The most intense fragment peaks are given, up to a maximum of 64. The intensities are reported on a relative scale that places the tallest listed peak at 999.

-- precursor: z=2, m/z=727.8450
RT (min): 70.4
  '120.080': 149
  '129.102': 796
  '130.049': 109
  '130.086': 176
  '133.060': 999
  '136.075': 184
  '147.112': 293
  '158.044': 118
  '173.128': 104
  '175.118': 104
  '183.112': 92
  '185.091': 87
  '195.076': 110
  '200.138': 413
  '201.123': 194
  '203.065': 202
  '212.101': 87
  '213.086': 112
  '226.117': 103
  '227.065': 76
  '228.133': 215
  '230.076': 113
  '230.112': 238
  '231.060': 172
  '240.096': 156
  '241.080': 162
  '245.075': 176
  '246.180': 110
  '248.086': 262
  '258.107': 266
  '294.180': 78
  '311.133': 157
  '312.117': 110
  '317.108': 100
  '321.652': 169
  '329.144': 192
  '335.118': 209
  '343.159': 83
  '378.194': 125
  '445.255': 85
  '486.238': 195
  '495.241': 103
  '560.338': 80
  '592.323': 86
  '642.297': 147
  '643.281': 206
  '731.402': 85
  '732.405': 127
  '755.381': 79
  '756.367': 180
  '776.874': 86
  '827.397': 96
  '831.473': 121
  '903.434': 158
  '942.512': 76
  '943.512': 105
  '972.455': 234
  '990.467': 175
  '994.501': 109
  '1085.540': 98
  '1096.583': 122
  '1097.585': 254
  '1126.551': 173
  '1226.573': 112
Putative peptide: QEAPPHIFSISDN
Confidence: 90%
Molecular formula: C64H95N17O22
Calculated monoisotopic mass: 1453.6838 Da
Measured neutral mass: 1453.675 Da
Order not shown by the fragments: Q1-E2, P4-I10
Peak annotations: 120.08 -> imm(F) | 133.06 -> y1 | 173.13 -> int(SI-CO) | 183.11 -> int(SI-H2O) | 201.12 -> int(SI) | 203.07 -> int(SD) | 230.08 -> y2-H2O | 230.11 -> a2 | 231.06 -> y2-NH3 | 240.10 -> b2-H2O | 241.08 -> b2-NH3 | 248.09 -> y2 | 258.11 -> b2 | 311.13 -> b3-H2O | 312.12 -> b3-NH3 | 317.11 -> y3-H2O | 321.65 -> b6-H2O++ | 329.14 -> b3 | 335.12 -> y3 | 378.19 -> b7-H2O++ | 445.26 -> int(PPHI) | 495.24 -> b9-H2O++ | 592.32 -> int(PPHIF) | 642.30 -> b6-H2O | 643.28 -> b6-NH3 | 755.38 -> b7-H2O | 756.37 -> b7-NH3 | 903.43 -> b8-NH3 | 990.47 -> b9-NH3 | 1126.55 -> y10

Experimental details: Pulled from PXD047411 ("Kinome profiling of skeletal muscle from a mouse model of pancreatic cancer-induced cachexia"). The sample material stems from Mus musculus. Sample conditions: strain: C57BL/6J; material: quadriceps muscle; extract: multiplexed kinase inhibitor bead enrichment. Proteolysis: trypsin. The mass spectrometer used was Q Exactive HF, with HCD as the fragmentation method.